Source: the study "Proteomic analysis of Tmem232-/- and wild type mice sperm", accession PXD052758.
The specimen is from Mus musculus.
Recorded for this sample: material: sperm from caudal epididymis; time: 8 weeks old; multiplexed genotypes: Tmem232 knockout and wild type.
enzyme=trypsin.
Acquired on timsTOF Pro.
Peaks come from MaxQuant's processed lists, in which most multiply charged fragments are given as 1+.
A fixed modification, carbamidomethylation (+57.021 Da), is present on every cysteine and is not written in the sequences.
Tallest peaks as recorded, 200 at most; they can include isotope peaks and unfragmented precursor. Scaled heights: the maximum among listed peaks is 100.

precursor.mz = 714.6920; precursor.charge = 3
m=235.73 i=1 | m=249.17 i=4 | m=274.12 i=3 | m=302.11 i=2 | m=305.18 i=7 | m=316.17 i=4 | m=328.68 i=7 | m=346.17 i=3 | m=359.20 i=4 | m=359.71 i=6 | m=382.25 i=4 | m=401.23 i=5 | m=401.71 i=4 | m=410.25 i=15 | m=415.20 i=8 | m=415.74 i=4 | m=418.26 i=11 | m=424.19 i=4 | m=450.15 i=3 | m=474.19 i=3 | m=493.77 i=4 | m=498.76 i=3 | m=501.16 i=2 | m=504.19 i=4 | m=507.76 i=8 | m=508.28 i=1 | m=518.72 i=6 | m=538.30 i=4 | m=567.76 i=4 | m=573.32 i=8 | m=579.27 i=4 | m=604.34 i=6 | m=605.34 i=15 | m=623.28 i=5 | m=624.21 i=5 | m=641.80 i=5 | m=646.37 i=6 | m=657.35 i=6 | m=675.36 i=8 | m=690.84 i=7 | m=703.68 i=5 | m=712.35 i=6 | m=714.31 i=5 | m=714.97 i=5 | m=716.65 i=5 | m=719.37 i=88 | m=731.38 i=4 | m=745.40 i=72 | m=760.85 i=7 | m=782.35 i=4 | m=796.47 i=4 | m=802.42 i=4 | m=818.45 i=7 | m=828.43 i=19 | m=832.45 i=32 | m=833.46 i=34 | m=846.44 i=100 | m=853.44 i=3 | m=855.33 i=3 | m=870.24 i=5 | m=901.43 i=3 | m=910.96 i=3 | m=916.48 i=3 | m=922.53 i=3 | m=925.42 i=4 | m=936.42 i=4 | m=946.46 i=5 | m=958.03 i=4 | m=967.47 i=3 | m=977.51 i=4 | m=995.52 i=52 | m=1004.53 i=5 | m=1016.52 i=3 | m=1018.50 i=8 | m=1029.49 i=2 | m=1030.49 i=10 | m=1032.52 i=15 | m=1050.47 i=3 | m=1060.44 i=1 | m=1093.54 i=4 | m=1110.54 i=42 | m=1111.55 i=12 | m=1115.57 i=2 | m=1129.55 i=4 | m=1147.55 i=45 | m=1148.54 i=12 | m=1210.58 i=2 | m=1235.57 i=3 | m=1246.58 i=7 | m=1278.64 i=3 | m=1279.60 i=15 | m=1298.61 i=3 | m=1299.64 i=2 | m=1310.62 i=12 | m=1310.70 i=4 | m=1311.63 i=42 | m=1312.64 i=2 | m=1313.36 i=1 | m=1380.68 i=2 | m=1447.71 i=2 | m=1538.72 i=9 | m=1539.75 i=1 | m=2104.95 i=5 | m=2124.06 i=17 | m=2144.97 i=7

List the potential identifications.
RPGVYTATWDYLDWIASK
Conf.: almost certain
Close rivals: none in contention

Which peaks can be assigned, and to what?
  846.44 b8
  719.37 y6
  745.40 b7
  995.52 y8
  1147.55 b10
  1110.54 y9
  832.45 y7
  828.43 b8-H2O
  1279.60 y10-NH3
  1032.52 b9
  410.25 b4
  1310.62 b11
  1111.55 y9 M+1
  418.26 y4
  1538.72 b13
  415.20 internal LDW
  507.76 b9-H2O++
  573.32 b5
  818.45 a8
  760.85 b13-H2O++
  305.18 y3
  328.68 b6-H2O++
  604.34 y5
  712.35 b12++
  946.46 b16-NH3++
  1004.53 a9
  977.51 y8-H2O
  1129.55 b10-H2O
  474.19 internal ATWD
  274.12 internal WD-CO
  302.11 internal WD

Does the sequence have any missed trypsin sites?
None were missed.

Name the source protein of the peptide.
Acrosin (Acr, P23578), residues 272 to 289.